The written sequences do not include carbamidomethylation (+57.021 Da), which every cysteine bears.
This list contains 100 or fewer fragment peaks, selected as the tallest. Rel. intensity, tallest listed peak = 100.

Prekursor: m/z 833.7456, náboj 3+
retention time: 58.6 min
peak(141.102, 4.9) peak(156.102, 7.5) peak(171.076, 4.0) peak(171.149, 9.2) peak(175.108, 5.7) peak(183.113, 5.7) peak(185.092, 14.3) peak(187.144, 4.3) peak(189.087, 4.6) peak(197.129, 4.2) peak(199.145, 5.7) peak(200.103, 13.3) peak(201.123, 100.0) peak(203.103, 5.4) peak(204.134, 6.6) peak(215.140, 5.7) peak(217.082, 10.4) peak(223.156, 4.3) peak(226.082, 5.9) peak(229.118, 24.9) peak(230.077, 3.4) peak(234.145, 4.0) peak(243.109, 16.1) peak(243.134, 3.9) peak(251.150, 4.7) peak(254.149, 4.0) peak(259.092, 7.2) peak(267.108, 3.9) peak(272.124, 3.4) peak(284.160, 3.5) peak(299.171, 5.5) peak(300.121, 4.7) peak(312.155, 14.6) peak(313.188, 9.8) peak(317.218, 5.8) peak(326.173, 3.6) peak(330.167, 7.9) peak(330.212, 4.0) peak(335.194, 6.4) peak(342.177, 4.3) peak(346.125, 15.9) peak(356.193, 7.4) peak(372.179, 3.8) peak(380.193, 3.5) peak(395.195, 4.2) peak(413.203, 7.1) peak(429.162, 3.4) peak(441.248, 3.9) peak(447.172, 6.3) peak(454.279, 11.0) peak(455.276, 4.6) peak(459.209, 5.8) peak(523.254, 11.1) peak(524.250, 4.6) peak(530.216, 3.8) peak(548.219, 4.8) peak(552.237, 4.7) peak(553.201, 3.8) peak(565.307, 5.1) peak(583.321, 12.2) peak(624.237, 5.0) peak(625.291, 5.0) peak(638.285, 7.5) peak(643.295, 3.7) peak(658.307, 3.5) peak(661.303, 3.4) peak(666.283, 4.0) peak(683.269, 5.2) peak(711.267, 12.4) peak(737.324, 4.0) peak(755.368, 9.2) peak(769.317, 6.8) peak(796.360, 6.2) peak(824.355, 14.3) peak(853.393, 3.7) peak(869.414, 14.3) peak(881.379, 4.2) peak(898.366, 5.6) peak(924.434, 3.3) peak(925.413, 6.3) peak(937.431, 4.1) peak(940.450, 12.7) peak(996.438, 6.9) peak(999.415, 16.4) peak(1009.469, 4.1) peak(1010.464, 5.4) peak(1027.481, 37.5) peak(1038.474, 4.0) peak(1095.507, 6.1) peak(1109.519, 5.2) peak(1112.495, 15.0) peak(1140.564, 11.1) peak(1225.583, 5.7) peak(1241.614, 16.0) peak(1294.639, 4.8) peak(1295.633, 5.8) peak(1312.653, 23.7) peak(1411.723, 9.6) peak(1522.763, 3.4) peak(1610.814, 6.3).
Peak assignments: 204.134 is y2 +GK; 317.218 is y3 +I; 454.279 is y4 +H; 583.321 is y5 +E; 755.368 is y7 +GD; 869.414 is y8 +N; 940.450 is y9 +A; 1027.481 is y10 +S; 1140.564 is y11 +I; 1241.614 is y12 +T; 1312.653 is y13 +A; 1411.723 is y14 +V; 1610.814 is y16 +AQ; 229.118 is b2 +DI; 330.167 is b3 +T; 565.307 is y5-H2O; 1009.469 is y10-H2O; 1010.464 is y10-NH3; 1294.639 is y13-H2O; 1295.633 is y13-NH3; 1522.763 is y15-NH3; 312.155 is b3-H2O; 413.203 is b4-H2O; 201.123 is a2; 171.076 is internal TS-H2O; 175.108 is internal TT-CO; 185.092 is internal TT-H2O; 187.144 is internal IT-CO; 189.087 is internal TS; 197.129 is internal IT-H2O; 200.103 is internal AQ; 203.103 is internal TT; 215.140 is internal IT; 217.082 is internal SE; 223.156 is internal HI-CO; 243.109 is internal ANG; 243.134 is internal EI; 251.150 is internal HI; 259.092 is internal EE; 267.108 is internal EH; 299.171 is internal AQV; 346.125 is internal SEE; 372.179 is internal EEI; 380.193 is internal EHI; 447.172 is internal TSEE; 459.209 is internal SEEI
Matches:
#1 DITTSEEIAQVATISANGDEHIGK (very strong)
Modifications: none; Molecular formula: C104H171N29O42; Monoisotopic mass: 2498.2136 Da; Precursor error: +0.5 ppm; Cleavages seen: 15 of 23; Protein match: Heat shock protein 60 (MMYC01_201385, A0A175WCI9); Residues: 163-186; Species: Madurella mycetomatis; Neutral mass: 2498.215 Da
Apparently also in the isolation window: VVNQLLTEMDGMTSK (2+, m/z 833.41): 199.145 is b2; 234.145 is y2; 313.188 is b3; 335.194 is y3; 441.248 is b4; 523.254 is y5; 638.285 is y6; 898.366 is y8; 999.415 is y9; 1112.495 is y10; 1225.583 is y11

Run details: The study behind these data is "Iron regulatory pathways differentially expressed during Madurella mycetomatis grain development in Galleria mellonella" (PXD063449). Sample: Madurella mycetomatis. Digestion: trypsin. Fragment spectra were generated by HCD and measured on Q Exactive.